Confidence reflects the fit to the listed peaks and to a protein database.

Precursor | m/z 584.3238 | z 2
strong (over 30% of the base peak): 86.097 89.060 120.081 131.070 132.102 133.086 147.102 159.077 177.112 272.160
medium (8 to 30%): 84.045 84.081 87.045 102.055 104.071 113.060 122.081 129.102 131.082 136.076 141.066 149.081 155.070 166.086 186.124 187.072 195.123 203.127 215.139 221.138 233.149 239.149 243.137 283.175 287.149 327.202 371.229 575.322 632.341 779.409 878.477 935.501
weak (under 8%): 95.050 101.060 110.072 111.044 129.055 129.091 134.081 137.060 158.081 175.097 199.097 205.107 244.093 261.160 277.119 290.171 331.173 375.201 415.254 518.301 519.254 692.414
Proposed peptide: GEGKFIFVGTL
Conf.: firm, 99%
Next best: none found
Formula: C56H86N12O15
Monoisotopic mass: 1166.6336 Da
Bond coverage: 8 of 10
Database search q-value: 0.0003
Fragment assignments: 132.102: y1, 233.149: y2, 290.171: y3, 187.072: b2, 244.093: b3, 519.254: b5, 632.341: b6, 779.409: b7, 878.477: b8, 935.501: b9, 215.139: y2-H2O, 272.160: y3-H2O, 371.229: y4-H2O, 518.301: y5-H2O, 159.077: a2, 575.322: prec-H2O++, 84.045: E-H2O immonium, 84.081: K-NH3 immonium, 86.097: L/I immonium, 102.055: E immonium, 120.081: F immonium

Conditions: The sample was taken from Homo sapiens. Sample details: strain: HMy2.C1R transfected with HLA-B*40:02; material: B lymphoblastoid cells; extract: HLA class I-bound peptides (W6/32 immunoaffinity, acid elution). The peptides went into the measurement without being digested by a protease. Setup: Q Exactive, HCD.